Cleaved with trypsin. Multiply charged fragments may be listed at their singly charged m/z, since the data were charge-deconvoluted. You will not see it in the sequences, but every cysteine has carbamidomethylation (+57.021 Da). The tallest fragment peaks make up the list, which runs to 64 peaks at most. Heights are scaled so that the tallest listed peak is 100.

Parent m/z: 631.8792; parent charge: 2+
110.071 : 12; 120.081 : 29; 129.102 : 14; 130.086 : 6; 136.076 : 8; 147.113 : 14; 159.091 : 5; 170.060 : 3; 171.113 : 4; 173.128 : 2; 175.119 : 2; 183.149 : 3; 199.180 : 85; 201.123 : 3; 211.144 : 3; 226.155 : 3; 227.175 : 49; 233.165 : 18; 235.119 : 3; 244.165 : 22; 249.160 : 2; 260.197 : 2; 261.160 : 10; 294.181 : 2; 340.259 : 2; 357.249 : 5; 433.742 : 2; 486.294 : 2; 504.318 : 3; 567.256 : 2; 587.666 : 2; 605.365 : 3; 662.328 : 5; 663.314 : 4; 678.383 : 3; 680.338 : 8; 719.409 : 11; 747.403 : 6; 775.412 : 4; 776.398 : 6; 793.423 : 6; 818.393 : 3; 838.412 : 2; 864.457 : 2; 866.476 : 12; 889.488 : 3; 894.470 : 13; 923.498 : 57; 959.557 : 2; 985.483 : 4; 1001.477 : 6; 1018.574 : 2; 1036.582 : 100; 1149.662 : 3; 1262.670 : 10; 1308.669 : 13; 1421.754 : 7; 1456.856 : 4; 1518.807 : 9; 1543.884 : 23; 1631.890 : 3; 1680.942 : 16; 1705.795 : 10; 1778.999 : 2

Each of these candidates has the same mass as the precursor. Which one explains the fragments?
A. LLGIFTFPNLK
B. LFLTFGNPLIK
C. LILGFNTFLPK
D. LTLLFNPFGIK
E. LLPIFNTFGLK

LILGFNTFLPK, candidate C. Matched b and y ions per candidate: 8 for A, 5 for B, 13 for C, 3 for D and 5 for E.

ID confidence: 99%
Explained peaks: y_9 = 1036.58 | a_2 = 199.18 | y_8 = 923.50 | b_2 = 227.18 | imm. F = 120.08 | y_2 = 244.17 | FL-28 internal = 233.17 | y_1-18 = 129.10 | y_1 = 147.11 | y_7 = 866.48 | y_6 = 719.41 | FL internal = 261.16 | y_1-17 = 130.09 | y_3 = 357.25 | LG internal = 171.11 | LP-28 internal = 183.15 | y_4 = 504.32 | y_5 = 605.37 | y_10 = 1149.66 | y_2-18 = 226.16 | b_8-17 = 889.49 | LP internal = 211.14 | b_3 = 340.26 | y_9-18 = 1018.57 | y_7^2 = 433.74 | y_5-18^2 = 294.18